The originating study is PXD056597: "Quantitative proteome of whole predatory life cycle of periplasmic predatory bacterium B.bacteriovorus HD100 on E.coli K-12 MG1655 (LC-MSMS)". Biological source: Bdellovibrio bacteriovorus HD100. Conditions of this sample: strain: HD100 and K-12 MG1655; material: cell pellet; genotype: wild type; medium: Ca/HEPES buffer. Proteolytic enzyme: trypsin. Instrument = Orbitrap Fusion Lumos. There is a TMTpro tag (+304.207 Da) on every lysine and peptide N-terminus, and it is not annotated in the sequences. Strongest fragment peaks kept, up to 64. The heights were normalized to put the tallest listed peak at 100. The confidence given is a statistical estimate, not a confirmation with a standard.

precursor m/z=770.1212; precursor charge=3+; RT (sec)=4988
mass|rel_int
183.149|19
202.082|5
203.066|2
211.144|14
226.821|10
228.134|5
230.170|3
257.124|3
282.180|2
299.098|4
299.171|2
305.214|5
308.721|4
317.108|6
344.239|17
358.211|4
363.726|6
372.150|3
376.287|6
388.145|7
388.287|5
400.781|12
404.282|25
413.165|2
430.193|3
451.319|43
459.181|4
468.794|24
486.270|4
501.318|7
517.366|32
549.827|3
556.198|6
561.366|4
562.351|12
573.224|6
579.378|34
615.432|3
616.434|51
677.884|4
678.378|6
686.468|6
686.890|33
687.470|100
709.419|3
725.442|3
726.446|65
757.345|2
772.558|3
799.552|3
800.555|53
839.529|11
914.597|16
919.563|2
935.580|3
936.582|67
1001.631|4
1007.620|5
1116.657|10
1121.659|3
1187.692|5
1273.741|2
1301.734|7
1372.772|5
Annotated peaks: 183.149 int PI-28, 202.082 int NS, 203.066 int SD, 211.144 int PI, 228.134 int IN, 257.124 int ANA, 282.180 int API, 299.098 int NSD-18, 299.171 int AIN, 305.214 tag ion, 317.108 int NSD, 358.211 int PIF, 363.726 y3^2, 372.150 int DANA, 376.287 a1, 388.145 int NSDA, 404.282 b1, 430.193 int INSD, 451.319 y1, 468.794 y5^2, 486.270 int PIFQ, 517.366 b2, 561.366 y2-18, 562.351 y2-17, 579.378 y2, 616.434 b3, 687.470 b4, 709.419 y3-17, 726.446 y3, 772.558 a5, 800.555 b5, 839.529 y4, 914.597 b6, 919.563 y5-17, 936.582 y5, 1001.631 b7, 1007.620 y6, 1116.657 b8, 1121.659 y7, 1187.692 b9, 1273.741 a10, 1301.734 b10, 1372.772 b11
Proposed sequence: VIVAINSDANAPIFQK [99%]
Modifications: only the fixed ones; Molecular formula: C93[13C]14H176N22[15N]4O29; Share of listed intensity explained: 83%; Cleavages seen: 15 of 15; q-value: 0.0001; Organism: Bdellovibrio bacteriovorus; Order not shown by the fragments: none